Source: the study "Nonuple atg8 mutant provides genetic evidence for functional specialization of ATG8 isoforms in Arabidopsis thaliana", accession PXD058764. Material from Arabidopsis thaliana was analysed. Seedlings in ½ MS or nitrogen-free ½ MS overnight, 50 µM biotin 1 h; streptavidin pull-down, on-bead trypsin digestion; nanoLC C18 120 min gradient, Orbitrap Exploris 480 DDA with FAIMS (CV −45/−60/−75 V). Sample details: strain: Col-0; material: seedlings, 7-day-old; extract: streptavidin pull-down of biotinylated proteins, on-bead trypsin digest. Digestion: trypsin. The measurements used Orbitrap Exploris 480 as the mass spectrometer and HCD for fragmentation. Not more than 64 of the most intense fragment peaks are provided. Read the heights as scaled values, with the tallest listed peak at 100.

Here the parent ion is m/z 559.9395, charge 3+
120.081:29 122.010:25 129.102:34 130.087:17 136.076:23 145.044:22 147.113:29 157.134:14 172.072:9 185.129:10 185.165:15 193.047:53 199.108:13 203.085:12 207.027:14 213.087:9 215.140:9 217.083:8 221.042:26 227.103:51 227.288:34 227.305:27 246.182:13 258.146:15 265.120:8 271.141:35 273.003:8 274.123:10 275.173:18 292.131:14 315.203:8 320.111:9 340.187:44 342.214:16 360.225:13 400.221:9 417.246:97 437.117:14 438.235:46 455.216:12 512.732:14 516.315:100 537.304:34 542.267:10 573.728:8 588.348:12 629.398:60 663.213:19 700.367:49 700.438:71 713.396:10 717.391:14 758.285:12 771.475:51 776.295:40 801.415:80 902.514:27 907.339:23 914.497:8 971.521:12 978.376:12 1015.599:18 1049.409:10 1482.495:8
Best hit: AC[Methylthio]TDPELMAALVGNVK
Estimated confidence: confident
Other possibilities: n/a
Molecular formula: C70H120N18O23S3 | Theoretical neutral mass: 1676.7936 Da | Intensity explained: 64% | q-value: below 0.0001
Annotated peaks:
516.315 y5
417.246 y4
700.438 y7
629.398 y6
193.047 a2
227.103 internal-PE
771.475 y8
340.187 internal-PEL
776.295 b7
271.141 internal-VGN
129.102 y1-H2O
147.113 y1
902.514 y9
221.042 b2
907.339 b8
663.213 b6
1015.599 y10
130.087 y1-NH3
342.214 y3-H2O
157.134 internal-AL-CO
437.117 b4
246.182 y2
199.108 internal-PE-CO
360.225 y3
203.085 internal-MA
758.285 b7-H2O
978.376 b9
455.216 internal-DPEL
274.123 internal-MAA
185.129 internal-AL
1049.409 b10
542.267 internal-PELMA
213.087 internal-DP
400.221 y4-NH3
172.072 internal-GN
315.203 y6++
217.083 internal-TD